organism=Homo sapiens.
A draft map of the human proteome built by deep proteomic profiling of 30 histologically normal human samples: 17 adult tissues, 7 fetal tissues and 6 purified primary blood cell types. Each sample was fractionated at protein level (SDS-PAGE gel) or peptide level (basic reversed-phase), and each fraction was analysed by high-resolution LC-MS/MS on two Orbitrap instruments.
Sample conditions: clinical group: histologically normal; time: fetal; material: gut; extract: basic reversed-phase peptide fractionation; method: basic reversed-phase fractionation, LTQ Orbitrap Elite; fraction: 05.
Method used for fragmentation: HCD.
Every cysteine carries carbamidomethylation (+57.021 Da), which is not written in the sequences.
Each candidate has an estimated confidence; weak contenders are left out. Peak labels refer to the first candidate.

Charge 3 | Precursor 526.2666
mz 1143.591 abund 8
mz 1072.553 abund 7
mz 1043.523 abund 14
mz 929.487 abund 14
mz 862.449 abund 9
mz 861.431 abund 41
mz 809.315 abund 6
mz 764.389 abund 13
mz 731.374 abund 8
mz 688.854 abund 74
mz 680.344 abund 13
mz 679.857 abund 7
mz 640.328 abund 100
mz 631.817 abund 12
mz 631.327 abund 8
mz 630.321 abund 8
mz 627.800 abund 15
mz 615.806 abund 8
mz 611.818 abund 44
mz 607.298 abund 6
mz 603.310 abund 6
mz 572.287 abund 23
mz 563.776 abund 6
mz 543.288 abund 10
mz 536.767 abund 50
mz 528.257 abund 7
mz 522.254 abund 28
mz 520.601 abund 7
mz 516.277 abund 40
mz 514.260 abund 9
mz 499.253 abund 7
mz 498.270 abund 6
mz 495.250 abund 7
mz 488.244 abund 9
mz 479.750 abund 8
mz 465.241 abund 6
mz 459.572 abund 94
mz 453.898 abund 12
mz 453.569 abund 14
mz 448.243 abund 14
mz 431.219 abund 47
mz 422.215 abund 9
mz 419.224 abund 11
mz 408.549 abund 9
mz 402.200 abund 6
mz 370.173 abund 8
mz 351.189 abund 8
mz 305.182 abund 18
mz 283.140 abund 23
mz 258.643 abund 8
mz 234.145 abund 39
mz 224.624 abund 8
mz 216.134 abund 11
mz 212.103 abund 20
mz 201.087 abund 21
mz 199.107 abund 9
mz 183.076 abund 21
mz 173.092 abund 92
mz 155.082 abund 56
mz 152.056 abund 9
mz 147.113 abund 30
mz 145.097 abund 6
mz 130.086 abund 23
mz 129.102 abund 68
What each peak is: 147.113 = y1 +K, 234.145 = y2 +S, 305.182 = y3 +A, 419.224 = y4 +N, 516.277 = y5 +P, 258.643 = y5^2, 630.321 = y6 +N, 731.374 = y7 +T, 465.241 = y9^2 +PT, 543.288 = y10^2 +R, 611.818 = y11^2 +H, 640.328 = y12^2 +G, 688.854 = y13^2 +P, 459.572 = y13^3, 201.087 = b2 +EA, 129.102 = y1-H2O, 130.086 = y1-NH3, 216.134 = y2-H2O, 402.200 = y4-NH3, 498.270 = y5-H2O, 499.253 = y5-NH3, 603.310 = y11-NH3^2, 631.327 = y12-H2O^2, 631.817 = y12-NH3^2, 680.344 = y13-NH3^2, 183.076 = b2-H2O, 522.254 = b10-H2O^2, 627.800 = b12-H2O^2, 173.092 = a2, 155.082 = internal PG, 199.107 = internal PT, 212.103 = internal NP, 283.140 = internal PNA, 351.189 = internal GHR, 370.173 = internal PNAS, 448.243 = internal PGHR
Matches:
  EAPGHRPTTNPNASK | near certain, 99%
Modified residues: none
Formula: C65H105N23O23
Calculated mass: 1575.7754 Da
Precursor error: +1.6 ppm
Species: Homo sapiens
Order not shown by the fragments: E1-A2, P7-T8